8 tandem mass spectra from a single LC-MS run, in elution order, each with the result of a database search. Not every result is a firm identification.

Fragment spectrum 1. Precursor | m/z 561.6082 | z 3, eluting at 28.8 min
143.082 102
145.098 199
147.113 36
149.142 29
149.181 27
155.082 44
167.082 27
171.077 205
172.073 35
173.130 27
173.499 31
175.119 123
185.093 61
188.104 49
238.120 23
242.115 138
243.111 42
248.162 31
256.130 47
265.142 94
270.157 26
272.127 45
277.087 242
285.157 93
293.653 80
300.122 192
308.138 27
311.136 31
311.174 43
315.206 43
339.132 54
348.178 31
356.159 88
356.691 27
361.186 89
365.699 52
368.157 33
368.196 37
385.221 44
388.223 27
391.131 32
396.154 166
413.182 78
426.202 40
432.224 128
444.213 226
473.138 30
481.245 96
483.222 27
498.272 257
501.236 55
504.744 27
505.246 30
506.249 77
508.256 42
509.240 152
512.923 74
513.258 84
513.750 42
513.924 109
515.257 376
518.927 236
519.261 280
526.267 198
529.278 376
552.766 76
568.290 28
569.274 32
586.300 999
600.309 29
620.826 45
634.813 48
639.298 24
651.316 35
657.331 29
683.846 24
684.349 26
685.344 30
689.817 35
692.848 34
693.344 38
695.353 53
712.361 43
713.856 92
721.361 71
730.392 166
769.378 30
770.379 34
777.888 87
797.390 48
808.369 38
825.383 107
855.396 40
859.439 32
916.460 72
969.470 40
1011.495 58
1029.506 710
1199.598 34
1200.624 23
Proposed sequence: none found

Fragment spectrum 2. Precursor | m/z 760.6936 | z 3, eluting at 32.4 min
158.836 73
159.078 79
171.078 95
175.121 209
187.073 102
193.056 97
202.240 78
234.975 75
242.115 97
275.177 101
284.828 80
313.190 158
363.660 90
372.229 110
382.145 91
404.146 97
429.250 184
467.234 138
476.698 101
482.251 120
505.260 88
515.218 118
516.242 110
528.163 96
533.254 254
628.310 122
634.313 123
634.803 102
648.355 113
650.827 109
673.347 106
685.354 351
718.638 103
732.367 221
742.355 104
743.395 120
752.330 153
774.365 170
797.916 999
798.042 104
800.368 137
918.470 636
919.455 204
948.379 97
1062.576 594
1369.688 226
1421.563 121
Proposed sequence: GENGSP[Oxidation]GAPGAP[Oxidation]GHP[Oxidation]GPP[Oxidation]GPVGPAGK
Probability: 0.30
Peak identities:
* 159.078 = a_2+
* 171.078 = int P[Oxidation]G
* 187.073 = b_2+
* 242.115 = int P[Oxidation]GA
* 275.177 = y_3+
* 313.190 = y_7++
* 372.229 = y_4+
* 429.250 = y_5+
* 533.254 = int PGAP[Oxidation]GH
* 685.354 = y_15++
* 797.916 = y_18++
* 918.470 = y_21++
* 1062.576 = y_12+
* 1369.688 = y_15+

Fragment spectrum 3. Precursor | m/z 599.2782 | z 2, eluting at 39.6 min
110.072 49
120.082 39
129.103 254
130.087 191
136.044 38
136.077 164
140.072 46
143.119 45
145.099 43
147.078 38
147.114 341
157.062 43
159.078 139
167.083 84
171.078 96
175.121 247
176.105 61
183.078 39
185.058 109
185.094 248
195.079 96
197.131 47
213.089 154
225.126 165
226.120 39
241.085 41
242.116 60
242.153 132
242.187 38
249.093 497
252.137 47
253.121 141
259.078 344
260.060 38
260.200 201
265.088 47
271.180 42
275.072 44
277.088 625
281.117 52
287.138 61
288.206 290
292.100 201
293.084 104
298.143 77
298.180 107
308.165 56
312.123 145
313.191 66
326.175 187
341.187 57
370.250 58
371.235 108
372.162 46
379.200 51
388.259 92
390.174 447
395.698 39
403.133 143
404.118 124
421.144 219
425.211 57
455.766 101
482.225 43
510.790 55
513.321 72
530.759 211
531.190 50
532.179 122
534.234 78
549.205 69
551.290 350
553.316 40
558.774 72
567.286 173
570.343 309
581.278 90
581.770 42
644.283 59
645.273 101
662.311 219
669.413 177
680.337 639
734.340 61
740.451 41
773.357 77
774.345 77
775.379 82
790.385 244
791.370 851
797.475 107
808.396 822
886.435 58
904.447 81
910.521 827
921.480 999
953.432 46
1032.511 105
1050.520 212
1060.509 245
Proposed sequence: M[Oxidation]EIQEM[Dioxidation]QLK
Probability: 0.45
Also possible: M[Oxidation]ELQEM[Dioxidation]QLK [0.45]
Peak identities (best match):
* 129.103 = y_1-H2O+
* 130.087 = y_1-NH3+
* 147.114 = y_1+
* 213.089 = b_2-CH4SO+
* 242.153 = int IQ
* 242.187 = y_2-H2O+
* 249.093 = a_2+
* 259.078 = b_2-H2O+
* 260.200 = y_2+
* 265.088 = int EM[Dioxidation]-CO
* 275.072 = int EM[Dioxidation]-H2O
* 277.088 = b_2+
* 292.100 = int M[Dioxidation]Q
* 293.084 = int EM[Dioxidation]
* 326.175 = b_3-CH4SO+
* 370.250 = y_3-H2O+
* 371.235 = y_3-NH3+
* 372.162 = b_3-H2O+
* 388.259 = y_3+
* 390.174 = b_3+
* 395.698 = y_6-H2O++
* 403.133 = int QEM[Dioxidation]-H2O
* 421.144 = int QEM[Dioxidation]
* 549.205 = int QEM[Dioxidation]Q
* 551.290 = y_4+
* 567.286 = parent-CH4SO++
* 680.337 = y_5+
* 790.385 = y_6-H2O+
* 791.370 = y_6-NH3+
* 808.396 = y_6+
* 904.447 = y_7-NH3+
* 921.480 = y_7+
* 1032.511 = y_8-H2O+
* 1050.520 = y_8+

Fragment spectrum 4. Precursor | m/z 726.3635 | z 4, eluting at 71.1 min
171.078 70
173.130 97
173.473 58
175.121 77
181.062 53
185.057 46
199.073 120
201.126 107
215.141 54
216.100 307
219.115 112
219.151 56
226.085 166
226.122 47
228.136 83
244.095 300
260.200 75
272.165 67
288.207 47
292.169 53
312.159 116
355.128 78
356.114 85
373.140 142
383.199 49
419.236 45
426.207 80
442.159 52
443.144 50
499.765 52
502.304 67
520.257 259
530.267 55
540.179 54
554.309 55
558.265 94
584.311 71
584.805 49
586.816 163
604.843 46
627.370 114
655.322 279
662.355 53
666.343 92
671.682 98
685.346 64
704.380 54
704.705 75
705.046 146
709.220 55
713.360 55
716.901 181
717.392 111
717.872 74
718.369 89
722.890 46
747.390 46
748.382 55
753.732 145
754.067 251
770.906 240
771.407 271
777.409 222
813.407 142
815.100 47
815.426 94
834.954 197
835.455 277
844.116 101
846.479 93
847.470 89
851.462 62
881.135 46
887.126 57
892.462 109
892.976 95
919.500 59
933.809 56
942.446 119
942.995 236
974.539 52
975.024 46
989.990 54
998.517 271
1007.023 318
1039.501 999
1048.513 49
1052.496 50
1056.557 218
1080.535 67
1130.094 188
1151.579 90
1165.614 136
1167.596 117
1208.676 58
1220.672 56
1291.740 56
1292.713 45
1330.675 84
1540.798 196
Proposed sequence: NEESLAFVQTDKPIYKPEQTVM[Dioxidation]FR
Probability: 0.85
Cleavages seen: 18 of 23
Peak identities:
* 173.130 = int SL-CO
* 175.121 = y_1+
* 201.126 = int SL
* 216.100 = a_2+
* 219.115 = int AF
* 226.085 = b_2-H2O+
* 228.136 = int VQ
* 244.095 = b_2+
* 272.165 = int SLA
* 292.169 = int YK
* 355.128 = b_3-H2O+
* 356.114 = b_3-NH3+
* 373.140 = b_3+
* 419.236 = int SLAF
* 442.159 = b_4-H2O+
* 443.144 = b_4-NH3+
* 520.257 = y_8++
* 671.682 = y_16+++
* 685.346 = y_5+
* 704.705 = y_17+++
* 705.046 = y_17+++ isotope
* 753.732 = y_18+++
* 754.067 = y_18+++ isotope
* 770.906 = y_12++
* 771.407 = y_12++ isotope
* 777.409 = y_19+++
* 813.407 = y_6+
* 815.100 = y_20+++
* 834.954 = y_13++
* 835.455 = y_13++ isotope
* 844.116 = y_21+++
* 887.126 = y_22+++
* 892.462 = y_14++
* 942.446 = y_7+
* 942.995 = y_15++
* 998.517 = y_16-NH3++
* 1007.023 = y_16++
* 1039.501 = y_8+
* 1056.557 = y_17++
* 1130.094 = y_18++
* 1151.579 = b_20-NH3++
* 1165.614 = y_19++
* 1167.596 = y_9+
* 1330.675 = y_10+
* 1540.798 = y_12+

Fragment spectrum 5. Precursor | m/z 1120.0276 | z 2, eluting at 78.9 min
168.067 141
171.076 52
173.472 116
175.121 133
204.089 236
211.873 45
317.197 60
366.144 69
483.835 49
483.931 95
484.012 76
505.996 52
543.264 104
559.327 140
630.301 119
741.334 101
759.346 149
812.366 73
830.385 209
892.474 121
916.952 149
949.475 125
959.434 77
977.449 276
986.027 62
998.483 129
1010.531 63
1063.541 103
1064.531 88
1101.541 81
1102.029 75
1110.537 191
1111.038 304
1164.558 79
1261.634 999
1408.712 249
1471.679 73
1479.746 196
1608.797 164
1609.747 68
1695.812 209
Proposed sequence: ELYHSEAFPTNFQDLEAAR isolated at M+1
Probability: 0.99
Cleavages seen: 13 of 18
Peak identities:
* 175.121 = y_1+
* 317.197 = y_3+
* 543.264 = b_4+
* 559.327 = y_5+
* 630.301 = b_5+
* 741.334 = b_6-H2O+
* 759.346 = b_6+
* 812.366 = b_7-H2O+
* 830.385 = b_7+
* 916.952 = y_16++
* 949.475 = y_8+
* 959.434 = b_8-H2O+
* 977.449 = b_8+
* 998.483 = y_17++
* 1063.541 = y_9+
* 1110.537 = parent-H2O++
* 1111.038 = parent-NH3++
* 1164.558 = y_10+
* 1261.634 = y_11+
* 1408.712 = y_12+
* 1479.746 = y_13+
* 1608.797 = y_14+
* 1695.812 = y_15+

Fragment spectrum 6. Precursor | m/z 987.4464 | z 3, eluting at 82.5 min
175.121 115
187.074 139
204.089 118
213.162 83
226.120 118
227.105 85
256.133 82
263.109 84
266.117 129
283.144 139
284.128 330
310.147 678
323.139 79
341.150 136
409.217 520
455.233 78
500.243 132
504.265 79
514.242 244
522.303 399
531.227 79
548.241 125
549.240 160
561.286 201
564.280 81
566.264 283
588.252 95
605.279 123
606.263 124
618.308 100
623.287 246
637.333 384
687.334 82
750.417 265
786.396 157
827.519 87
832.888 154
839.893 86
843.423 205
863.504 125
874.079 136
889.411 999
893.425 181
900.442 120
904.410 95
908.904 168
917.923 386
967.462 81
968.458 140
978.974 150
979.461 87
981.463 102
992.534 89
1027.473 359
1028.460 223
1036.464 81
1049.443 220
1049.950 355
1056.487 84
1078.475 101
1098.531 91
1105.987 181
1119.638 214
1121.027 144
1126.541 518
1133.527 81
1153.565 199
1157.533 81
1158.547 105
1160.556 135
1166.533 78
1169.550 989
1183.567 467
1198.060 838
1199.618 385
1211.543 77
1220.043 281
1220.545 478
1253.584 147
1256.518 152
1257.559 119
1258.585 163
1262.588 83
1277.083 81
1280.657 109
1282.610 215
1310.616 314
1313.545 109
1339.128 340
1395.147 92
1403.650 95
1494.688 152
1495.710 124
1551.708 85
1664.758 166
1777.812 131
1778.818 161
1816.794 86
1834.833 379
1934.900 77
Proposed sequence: not identified

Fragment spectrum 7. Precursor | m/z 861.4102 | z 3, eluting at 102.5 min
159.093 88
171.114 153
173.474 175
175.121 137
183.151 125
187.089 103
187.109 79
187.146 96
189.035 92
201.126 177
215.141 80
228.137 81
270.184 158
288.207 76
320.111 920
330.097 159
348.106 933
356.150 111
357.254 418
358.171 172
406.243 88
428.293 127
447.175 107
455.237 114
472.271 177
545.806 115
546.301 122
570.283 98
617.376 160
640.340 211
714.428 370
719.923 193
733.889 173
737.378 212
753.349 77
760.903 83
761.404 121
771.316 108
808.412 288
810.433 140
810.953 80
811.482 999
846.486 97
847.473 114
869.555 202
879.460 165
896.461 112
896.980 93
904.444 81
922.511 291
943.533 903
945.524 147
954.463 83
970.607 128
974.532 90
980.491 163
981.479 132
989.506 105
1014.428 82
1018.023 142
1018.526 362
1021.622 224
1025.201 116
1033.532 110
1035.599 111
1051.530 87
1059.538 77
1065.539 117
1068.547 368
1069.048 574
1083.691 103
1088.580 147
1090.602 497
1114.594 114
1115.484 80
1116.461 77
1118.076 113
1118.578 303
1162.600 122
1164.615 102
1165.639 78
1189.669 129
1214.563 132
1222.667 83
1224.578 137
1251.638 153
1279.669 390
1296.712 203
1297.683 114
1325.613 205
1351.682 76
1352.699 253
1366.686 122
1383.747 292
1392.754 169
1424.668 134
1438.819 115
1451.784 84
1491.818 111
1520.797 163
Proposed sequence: C[Carboxymethyl]WVTGWGDVHSGW[Dioxidation]PLPPPYPLK
Probability: 0.90
Cleavages seen: 14 of 21
Peak identities:
* 159.093 = immonium W
* 320.111 = a_2+
* 330.097 = b_2-H2O+
* 348.106 = b_2+
* 357.254 = y_3+
* 406.243 = y_7++
* 447.175 = b_3+
* 455.237 = int PPPY
* 617.376 = y_5+
* 640.340 = y_11-NH3++
* 714.428 = y_6+
* 760.903 = y_13++
* 761.404 = y_13++ isotope
* 810.433 = y_14++
* 811.482 = y_7+
* 896.461 = y_16++
* 980.491 = y_17-H2O++
* 989.506 = y_17++
* 1018.023 = y_18++
* 1021.622 = y_9+
* 1059.538 = y_19-H2O++
* 1068.547 = y_19++
* 1069.048 = y_19++ isotope
* 1118.076 = y_20++
* 1222.667 = y_10-NH3+
* 1296.712 = y_11+
* 1383.747 = y_12+
* 1520.797 = y_13+

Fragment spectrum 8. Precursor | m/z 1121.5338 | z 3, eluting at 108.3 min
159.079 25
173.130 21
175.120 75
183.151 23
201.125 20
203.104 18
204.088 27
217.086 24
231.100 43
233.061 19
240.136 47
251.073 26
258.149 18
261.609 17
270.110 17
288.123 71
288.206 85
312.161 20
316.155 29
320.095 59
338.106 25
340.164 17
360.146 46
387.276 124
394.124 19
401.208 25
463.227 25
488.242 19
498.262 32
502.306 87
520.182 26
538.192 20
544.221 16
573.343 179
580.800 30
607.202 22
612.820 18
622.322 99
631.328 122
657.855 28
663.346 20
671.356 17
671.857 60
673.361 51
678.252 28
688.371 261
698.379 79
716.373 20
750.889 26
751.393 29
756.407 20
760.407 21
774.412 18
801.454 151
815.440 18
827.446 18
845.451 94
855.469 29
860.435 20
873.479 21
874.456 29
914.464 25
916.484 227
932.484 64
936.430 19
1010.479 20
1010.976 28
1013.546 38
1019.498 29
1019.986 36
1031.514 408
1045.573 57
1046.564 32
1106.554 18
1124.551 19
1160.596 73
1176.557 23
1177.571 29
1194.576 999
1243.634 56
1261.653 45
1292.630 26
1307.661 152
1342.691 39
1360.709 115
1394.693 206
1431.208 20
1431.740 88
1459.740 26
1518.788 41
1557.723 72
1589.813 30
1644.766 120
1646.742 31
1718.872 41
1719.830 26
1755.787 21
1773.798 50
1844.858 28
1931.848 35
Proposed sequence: TEEKPIFSLDTVASAESM[Dioxidation]SIYDDIDADVLR
Probability: 0.90
Cleavages seen: 27 of 29
Peak identities:
* 159.079 = int AS
* 173.130 = int SL-CO
* 175.120 = y_1+
* 201.125 = int SL
* 203.104 = a_2+
* 217.086 = int DT
* 231.100 = b_2+
* 233.061 = int SM[Dioxidation]-H2O
* 240.136 = int EK-H2O
* 251.073 = int SM[Dioxidation]
* 258.149 = int EK
* 270.110 = int SAE-H2O
* 288.123 = int SAE
* 288.206 = y_2+
* 316.155 = int SLD
* 320.095 = int SM[Dioxidation]S-H2O
* 338.106 = int SM[Dioxidation]S
* 360.146 = b_3+
* 387.276 = y_3+
* 463.227 = int FSLD
* 488.242 = b_4+
* 502.306 = y_4+
* 573.343 = y_5+
* 580.800 = b_10++
* 622.322 = b_11-H2O++
* 631.328 = b_11++
* 671.857 = b_12-H2O++
* 673.361 = int PIFSLD
* 688.371 = y_6+
* 698.379 = b_6+
* 716.373 = b_13++
* 750.889 = b_14-H2O++
* 751.393 = b_14-NH3++
* 801.454 = y_7+
* 827.446 = b_7-H2O+
* 845.451 = b_7+
* 914.464 = b_8-H2O+
* 916.484 = y_8+
* 932.484 = b_8+
* 1019.986 = b_19-NH3++
* 1031.514 = y_9+
* 1045.573 = b_9+
* 1160.596 = b_10+
* 1176.557 = y_10-H2O+
* 1177.571 = y_10-H2O+ isotope
* 1194.576 = y_10+
* 1243.634 = b_11-H2O+
* 1261.653 = b_11+
* 1307.661 = y_11+
* 1342.691 = b_12-H2O+
* 1360.709 = b_12+
* 1394.693 = y_12+
* 1431.740 = b_13+
* 1518.788 = b_14+
* 1557.723 = y_13+
* 1589.813 = b_15+
* 1644.766 = y_14+
* 1718.872 = b_16+
* 1755.787 = y_15-H2O+
* 1773.798 = y_15+
* 1844.858 = y_16+
* 1931.848 = y_17+

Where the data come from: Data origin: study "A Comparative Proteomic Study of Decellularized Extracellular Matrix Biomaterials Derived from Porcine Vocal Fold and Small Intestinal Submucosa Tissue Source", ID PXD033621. This one is from Sus scrofa. Vocal fold dECM made by NaCl lysis, nuclease and isopropanol washes, then cryomilling. Lysates run as a single stacking gel band, reduced with DTT, alkylated with iodoacetic acid, trypsin digested. Nano-LC C18 3 h gradient, Orbitrap Fusion, HCD top speed. Conditions of this sample: material: small intestinal submucosa; treatment: decellularized (commercial). The proteins had been digested by trypsin. Acquisition was done on Orbitrap Fusion.